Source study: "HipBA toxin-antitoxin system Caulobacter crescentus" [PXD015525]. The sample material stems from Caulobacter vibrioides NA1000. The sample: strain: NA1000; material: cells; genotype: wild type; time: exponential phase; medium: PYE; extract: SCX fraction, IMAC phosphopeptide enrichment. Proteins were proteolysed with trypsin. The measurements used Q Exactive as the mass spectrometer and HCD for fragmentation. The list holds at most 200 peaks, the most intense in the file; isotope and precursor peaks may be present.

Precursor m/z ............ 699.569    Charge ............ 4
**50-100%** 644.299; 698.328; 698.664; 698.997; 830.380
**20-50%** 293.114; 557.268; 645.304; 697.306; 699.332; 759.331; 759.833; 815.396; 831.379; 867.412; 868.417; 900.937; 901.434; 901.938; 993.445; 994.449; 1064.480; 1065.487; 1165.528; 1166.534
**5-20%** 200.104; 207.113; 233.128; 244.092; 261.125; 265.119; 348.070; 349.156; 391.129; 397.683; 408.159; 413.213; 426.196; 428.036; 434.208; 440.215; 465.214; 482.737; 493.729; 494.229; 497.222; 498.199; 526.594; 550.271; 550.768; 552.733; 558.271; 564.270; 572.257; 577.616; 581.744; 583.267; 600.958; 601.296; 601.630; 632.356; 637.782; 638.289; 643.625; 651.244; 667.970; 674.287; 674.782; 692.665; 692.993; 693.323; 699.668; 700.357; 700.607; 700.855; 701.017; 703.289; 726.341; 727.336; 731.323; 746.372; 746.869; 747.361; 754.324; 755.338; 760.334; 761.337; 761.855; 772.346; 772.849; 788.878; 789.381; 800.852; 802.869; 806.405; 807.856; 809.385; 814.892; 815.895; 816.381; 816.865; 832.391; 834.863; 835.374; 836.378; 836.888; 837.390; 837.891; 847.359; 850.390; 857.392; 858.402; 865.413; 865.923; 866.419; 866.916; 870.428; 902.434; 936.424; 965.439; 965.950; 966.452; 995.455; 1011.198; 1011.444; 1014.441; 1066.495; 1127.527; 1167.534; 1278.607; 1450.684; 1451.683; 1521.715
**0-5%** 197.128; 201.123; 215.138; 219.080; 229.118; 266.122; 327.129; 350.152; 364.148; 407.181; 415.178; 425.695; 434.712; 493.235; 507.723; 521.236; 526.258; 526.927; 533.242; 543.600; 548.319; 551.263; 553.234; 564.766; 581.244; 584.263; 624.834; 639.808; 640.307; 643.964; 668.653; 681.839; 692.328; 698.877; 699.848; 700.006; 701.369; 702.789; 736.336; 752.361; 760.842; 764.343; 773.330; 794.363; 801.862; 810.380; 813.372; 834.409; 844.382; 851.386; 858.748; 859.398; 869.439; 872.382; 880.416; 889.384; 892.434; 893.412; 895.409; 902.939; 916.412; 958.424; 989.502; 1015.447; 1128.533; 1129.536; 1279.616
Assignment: IGPGQHYNPYM[Oxidation]AGDLTAYWSGSHEK
Conf.: secure, 99%
Modified residues: oxidation on M11; Formula: C125H175N33O39S; Calculated mass: 2794.2446 Da; Cleavages seen: 14 of 24; From protein: Cytochrome c1 (CCNA_00507, A0A0H3C704); Measured neutral mass: 2794.247 Da
Assigned peaks:
internal-LT-H2O	197.128
internal-DL-CO	201.123
y(3)²⁺	207.113
internal-LT	215.138
internal-M[Oxidation]A	219.080
internal-DL	229.118
internal-PY-CO	233.128
internal-AGD	244.092
internal-PY	261.125
internal-YW	350.152
internal-M[Oxidation]AGD	391.129
y(7)-NH3²⁺	407.181
internal-PYM[Oxidation]	408.159
y(3)	413.213
b(8)-NH3²⁺	425.695
b(8)²⁺	434.208
b(8)²⁺ 13C	434.712
y(12)³⁺	465.214
b(9)²⁺	482.737
y(8)²⁺	497.222
y(5)	557.268
y(5) 13C	558.271
b(10)²⁺	564.270
b(10)²⁺ 13C	564.766
y(10)²⁺	583.267
b(11)²⁺	637.782
b(11)²⁺ 13C	638.289
y(11)²⁺	639.808
y(11)²⁺ 13C	640.307
y(17)³⁺	643.625
y(17)³⁺ 13C	643.964
y(6)	644.299
y(6) 13C	645.304
internal-PYM[Oxidation]AGD	651.244
internal-PGQHYN	697.306
b(7)-NH3	736.336
y(14)-H2O²⁺	752.361
b(14)²⁺	759.331
b(14)²⁺ 13C	759.833
b(14)²⁺ 13C2	760.334
b(14)²⁺ 13C3	760.842
y(14)²⁺	761.337
y(15)-CH4SO²⁺	802.869
y(7)	830.380
y(7) 13C	831.379
y(15)²⁺	834.863
b(8)-NH3	850.390
b(8)-NH3 13C	851.386
b(16)-H2O²⁺	857.392
b(8)	867.412
b(8) 13C	868.417
b(17)-NH3²⁺	893.412
y(16)²⁺	916.412
y(8)	993.445
y(8) 13C	994.449
y(8) 13C2	995.455
y(9)	1064.480
y(9) 13C	1065.487
y(9) 13C2	1066.495
b(10)	1127.527
b(10) 13C	1128.533
b(10) 13C2	1129.536
y(10)	1165.528
y(10) 13C	1166.534
y(10) 13C2	1167.534
y(11)	1278.607
y(11) 13C	1279.616
y(13)	1450.684
y(13) 13C	1451.683
y(14)	1521.715